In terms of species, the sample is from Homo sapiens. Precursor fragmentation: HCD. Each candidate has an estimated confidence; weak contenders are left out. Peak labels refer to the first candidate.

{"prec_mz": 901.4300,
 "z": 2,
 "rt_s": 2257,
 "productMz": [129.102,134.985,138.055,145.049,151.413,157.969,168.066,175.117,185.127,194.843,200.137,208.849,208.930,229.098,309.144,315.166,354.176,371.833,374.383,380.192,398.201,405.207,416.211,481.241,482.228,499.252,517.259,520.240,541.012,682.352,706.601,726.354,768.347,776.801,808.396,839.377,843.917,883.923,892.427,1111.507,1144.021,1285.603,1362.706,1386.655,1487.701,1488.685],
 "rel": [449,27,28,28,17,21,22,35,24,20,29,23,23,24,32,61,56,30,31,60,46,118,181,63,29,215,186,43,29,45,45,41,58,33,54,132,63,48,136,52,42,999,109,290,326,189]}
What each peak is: 175.117: y1, 405.207: y3, 481.241: int(YVAF), 517.259: b9^2, 520.240: y4, 768.347: y6, 839.377: y7, 892.427: prec-17^2, 1285.603: y11, 1386.655: y12, 1487.701: y13
Proposed peptide: (+43.01)-NRTTPSYVAFTDTER with an M+1 precursor
ID confidence: probable, 90%
Modifications: carbamylation on the N-terminus; Elemental formula: C76H117N23O28; Calculated monoisotopic mass: 1799.8438 Da; Intensity explained: 52%; Neutral mass: 1800.845 Da (M+1 peak); Order taken from the database: N1-R2, P5-V8, F10-T11, T13-E14